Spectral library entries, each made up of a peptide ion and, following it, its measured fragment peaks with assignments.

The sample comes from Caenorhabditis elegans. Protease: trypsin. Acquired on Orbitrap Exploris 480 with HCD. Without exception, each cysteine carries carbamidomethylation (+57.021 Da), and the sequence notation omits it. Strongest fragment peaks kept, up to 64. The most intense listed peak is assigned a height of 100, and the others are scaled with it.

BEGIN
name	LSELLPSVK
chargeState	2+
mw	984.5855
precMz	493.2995
MZ, abundance, annotation
120.080, 7, 
125.107, 5, 
129.102, 21, y1-H2O
130.086, 10, y1-NH3
136.075, 4, 
144.080, 15, 
147.112, 15, y1
155.118, 4, 
157.096, 5, int(PS-CO)
159.091, 11, 
171.093, 4, 
173.127, 37, a2
183.112, 13, b2-H2O
185.091, 6, int(PS)
187.107, 5, int(SV)
189.086, 7, int(SE-CO)
199.070, 5, int(SE-H2O)
201.122, 30, b2
202.052, 3, 
215.138, 4, int(EL-CO)
217.081, 12, int(SE)
243.133, 4, int(EL)
246.180, 4, y2
264.642, 3, 
266.149, 6, int(PSV-H2O)
284.159, 5, int(PSV)
312.153, 15, b3-H2O
330.164, 22, b3
333.211, 8, y3
403.244, 6, 
406.228, 5, 
412.255, 8, y4-H2O
424.218, 9, 
430.264, 100, y4
439.205, 3, 
443.251, 6, b4
460.764, 3, 
477.262, 8, 
504.292, 9, 
532.284, 43, 
543.348, 22, y5
603.357, 9, 
611.272, 4, 
631.354, 21, 
656.431, 30, y6
663.332, 6, 
750.374, 9, 
767.462, 6, y7-H2O
785.472, 42, y7
829.418, 3, 
847.423, 8, 
854.502, 9, y8-H2O
855.486, 4, y8-NH3
872.504, 66, y8
882.489, 7, 
END
Conf.: 99%

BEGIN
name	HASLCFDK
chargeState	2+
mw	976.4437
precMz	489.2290
MZ, abundance, annotation
120.080, 73, imm F
129.102, 100, y1-H2O
130.086, 54, y1-NH3
133.042, 16, imm C(cam)
136.075, 37, 
136.087, 11, 
141.065, 52, 
147.112, 93, y1
158.092, 10, 
159.075, 76, 
171.148, 11, 
173.128, 25, 
175.118, 43, 
181.108, 85, a2
187.070, 43, 
187.143, 50, 
196.143, 15, 
197.128, 14, 
209.103, 96, b2
214.155, 24, 
226.118, 17, 
253.110, 10, 
258.144, 16, 
261.155, 13, 
262.140, 27, y2
275.172, 12, 
276.155, 13, 
277.157, 13, 
316.148, 11, 
375.223, 18, 
390.210, 13, 
409.213, 13, b4
415.219, 10, 
416.218, 15, 
426.250, 11, 
438.227, 11, 
446.598, 13, 
457.254, 12, 
468.264, 14, 
472.257, 12, 
475.293, 17, 
478.241, 12, 
480.257, 11, 
480.744, 17, 
538.760, 11, 
569.242, 24, b5
587.373, 14, 
594.322, 13, 
619.808, 12, 
637.326, 17, 
665.354, 19, 
668.354, 15, 
703.377, 13, 
736.400, 20, 
749.391, 11, 
762.382, 23, 
768.359, 70, 
777.396, 20, 
778.403, 29, 
789.437, 17, 
790.427, 55, 
839.402, 56, 
840.396, 77, y7
841.411, 19, 
END
Conf.: 99%

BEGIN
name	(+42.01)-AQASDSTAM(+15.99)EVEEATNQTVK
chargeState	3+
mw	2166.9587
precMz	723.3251
MZ, abundance, annotation
129.101, 15, y1-H2O
136.075, 16, 
147.113, 20, y1
201.124, 13, int(TV)
214.117, 13, a2
226.080, 15, 
242.112, 100, b2
243.110, 17, int(NQ)
277.085, 21, int(M(+15.99)E)
313.149, 48, b3
348.118, 13, int(AM(+15.99)E)
497.191, 12, b5-H2O
515.204, 15, b5
558.796, 11, 
666.350, 15, 
670.586, 12, 
690.376, 32, y6
696.384, 27, 
761.412, 36, y7
846.459, 11, 
847.468, 13, 
890.456, 35, y8
1019.492, 82, y9
1118.580, 19, y10
1247.597, 24, y11
1359.321, 11, 
1394.633, 15, y12
END
Conf.: 99%

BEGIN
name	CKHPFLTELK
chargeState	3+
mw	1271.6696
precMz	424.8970
MZ, abundance, annotation
120.080, 76, imm F
128.070, 19, 
129.065, 9, 
129.102, 100, y1-H2O
130.085, 50, y1-NH3
133.042, 7, a1
136.075, 50, 
143.118, 16, 
147.112, 72, y1
169.133, 10, 
171.113, 8, 
171.149, 6, 
173.127, 14, 
175.118, 39, 
185.164, 12, 
197.128, 29, 
199.179, 10, 
201.123, 11, 
203.101, 8, 
213.159, 17, 
215.138, 37, 
217.131, 28, 
231.096, 14, 
231.123, 38, 
237.135, 7, y4-NH3++
242.185, 9, y2-H2O
245.128, 14, 
254.094, 6, 
260.195, 35, y2
271.121, 14, b2-H2O
282.118, 6, 
288.202, 8, 
289.131, 18, b2
303.176, 7, 
308.134, 15, 
313.150, 6, 
321.661, 46, 
326.143, 69, 
326.245, 10, 
344.183, 10, 
356.627, 8, 
358.211, 10, int(PFL)
371.227, 6, y3-H2O
375.231, 12, 
376.234, 15, 
392.140, 8, 
408.179, 39, b3-H2O
475.258, 6, 
481.238, 7, 
490.285, 26, y4
504.278, 15, 
505.280, 29, 
506.280, 32, 
507.261, 8, 
507.748, 7, 
556.261, 11, 
588.308, 8, 
593.376, 7, 
603.366, 45, y5
604.356, 38, 
605.349, 41, 
750.428, 29, y6
783.385, 9, b6
847.480, 6, y7
END
Conf.: 99%

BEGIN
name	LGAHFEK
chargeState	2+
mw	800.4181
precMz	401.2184
MZ, abundance, annotation
120.080, 8, imm F
129.065, 13, 
129.101, 41, y1-H2O
130.086, 20, y1-NH3
141.065, 10, 
143.118, 8, a2
147.112, 31, y1
157.060, 15, 
159.112, 18, 
171.112, 34, b2
173.128, 9, 
175.071, 11, 
175.118, 15, 
196.144, 22, 
197.127, 73, 
201.122, 32, 
203.064, 26, 
204.133, 15, 
209.102, 7, 
213.086, 9, 
214.154, 18, a3
224.139, 12, b3-H2O
225.123, 12, 
234.144, 9, 
252.108, 8, 
266.124, 19, int(GAH)
278.645, 9, 
280.643, 14, y4++
285.132, 11, 
316.159, 13, y5++
322.161, 19, 
341.188, 29, 
344.672, 44, y6++
362.189, 8, 
367.864, 45, 
368.200, 12, 
378.702, 17, 
389.199, 9, 
394.868, 7, 
413.192, 18, int(GAHF)
423.223, 15, y3
426.196, 64, 
427.194, 21, 
445.747, 9, 
455.232, 21, 
470.768, 32, 
479.730, 12, 
487.294, 9, 
502.765, 40, 
519.290, 23, 
519.798, 10, 
539.274, 11, 
542.236, 22, 
551.287, 13, 
556.279, 31, 
560.276, 17, y4
608.286, 11, 
615.359, 11, 
626.296, 9, 
631.319, 20, y5
643.312, 68, 
655.315, 10, b6
688.338, 100, y6
756.391, 9, 
END
Conf.: 90%